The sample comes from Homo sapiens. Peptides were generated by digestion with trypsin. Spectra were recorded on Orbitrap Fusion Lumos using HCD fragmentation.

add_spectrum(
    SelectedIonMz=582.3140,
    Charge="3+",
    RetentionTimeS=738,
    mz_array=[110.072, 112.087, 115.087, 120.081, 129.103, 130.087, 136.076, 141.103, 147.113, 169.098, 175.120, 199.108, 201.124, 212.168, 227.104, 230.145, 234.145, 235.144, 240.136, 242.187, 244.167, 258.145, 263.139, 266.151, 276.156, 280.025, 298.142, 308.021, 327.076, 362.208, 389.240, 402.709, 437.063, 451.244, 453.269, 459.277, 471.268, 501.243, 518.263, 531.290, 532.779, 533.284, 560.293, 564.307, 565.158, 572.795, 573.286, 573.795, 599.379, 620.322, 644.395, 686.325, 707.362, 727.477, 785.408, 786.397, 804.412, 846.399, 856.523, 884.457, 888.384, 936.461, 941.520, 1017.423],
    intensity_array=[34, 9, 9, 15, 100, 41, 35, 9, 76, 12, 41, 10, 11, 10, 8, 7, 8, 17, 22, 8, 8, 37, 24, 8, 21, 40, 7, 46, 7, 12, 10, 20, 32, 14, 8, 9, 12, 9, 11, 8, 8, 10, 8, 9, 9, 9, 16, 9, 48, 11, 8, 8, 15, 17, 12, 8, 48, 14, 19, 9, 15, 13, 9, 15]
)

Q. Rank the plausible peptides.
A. LKHPPAPAEPSSDLASK
Assignment confidence: confident, 99%

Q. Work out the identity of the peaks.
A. 147.113 [y1], 234.145 [y2], 533.284 [y5], 620.322 [y6], 707.362 [y7], 804.412 [y8], 402.709 [y8^2+], 242.187 [b2], 644.395 [b6], 941.520 [b9], 471.268 [b9^2+], 129.103 [y1-H2O], 130.087 [y1-NH3], 201.124 [y4-NH3^2+], 258.145 [y5-H2O^2+], 786.397 [y8-H2O], 459.277 [b4-NH3], 240.136 [APA internal], 266.151 [PPA internal], 298.142 [PAE internal], 110.072 [immonium H]

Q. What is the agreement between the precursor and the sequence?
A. We calculate m/z 582.3125, so the error is +2.6 ppm.